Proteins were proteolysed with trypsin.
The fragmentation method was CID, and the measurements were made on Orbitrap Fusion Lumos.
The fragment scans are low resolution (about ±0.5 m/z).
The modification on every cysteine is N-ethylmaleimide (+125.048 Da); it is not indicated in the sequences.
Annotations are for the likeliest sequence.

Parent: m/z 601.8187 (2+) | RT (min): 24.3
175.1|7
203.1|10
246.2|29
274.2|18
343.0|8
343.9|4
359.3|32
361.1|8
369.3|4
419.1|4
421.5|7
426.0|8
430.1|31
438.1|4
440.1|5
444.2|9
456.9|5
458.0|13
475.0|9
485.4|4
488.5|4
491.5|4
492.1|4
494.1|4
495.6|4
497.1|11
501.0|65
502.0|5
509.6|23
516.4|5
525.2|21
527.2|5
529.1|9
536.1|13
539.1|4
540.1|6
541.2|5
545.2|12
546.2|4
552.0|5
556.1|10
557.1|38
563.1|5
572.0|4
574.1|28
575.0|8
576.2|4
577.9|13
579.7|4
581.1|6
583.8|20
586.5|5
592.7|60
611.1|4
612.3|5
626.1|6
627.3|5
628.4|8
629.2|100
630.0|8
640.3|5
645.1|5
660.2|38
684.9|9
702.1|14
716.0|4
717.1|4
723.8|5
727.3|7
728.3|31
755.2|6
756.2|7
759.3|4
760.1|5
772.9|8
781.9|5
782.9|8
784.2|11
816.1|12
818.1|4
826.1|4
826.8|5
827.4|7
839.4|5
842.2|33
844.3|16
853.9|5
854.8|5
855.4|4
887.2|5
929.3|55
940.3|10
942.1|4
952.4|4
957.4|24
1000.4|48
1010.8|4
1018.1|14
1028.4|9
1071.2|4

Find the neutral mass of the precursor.
The value is 1201.623 Da, the product of (m/z − 1.00728) and 2.

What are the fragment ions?
359.3: y3, 430.1: y4, 629.2: y6, 728.3: y7, 842.2: y8, 929.3: y9, 1000.4: y10, 536.1: y11 2+, 203.1: b2, 274.2: b3, 361.1: b4, 475.0: b5, 574.1: b6, 702.1: b7, 844.3: b9, 957.4: b10, 1028.4: b11, 343.0: b4-H2O, 456.9: b5-H2O, 458.0: b5-NH3, 556.1: b6-H2O, 557.1: b6-NH3, 755.2: b8-H2O, 756.2: b8-NH3, 826.1: b9-H2O, 940.3: b10-NH3, 501.0: y5 or y10 2+, 592.7: precursor-H2O 2+, 575.0: b6 iso1, 630.0: y6 iso1

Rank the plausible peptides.
MAASNVQAAIAR
Confidence in the match: 99%

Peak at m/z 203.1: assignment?
The signal at m/z 203.1 corresponds to b2, namely the first 2 residues (MA), charge 1+.

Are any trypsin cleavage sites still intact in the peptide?
Missed sites: 0.

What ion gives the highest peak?
m/z 629.2 is labelled y6, which refers to the last 6 residues (QAAIAR), charge 1+.

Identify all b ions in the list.
b2, b3, b4, b5, b6, b7, b9, b10 and b11.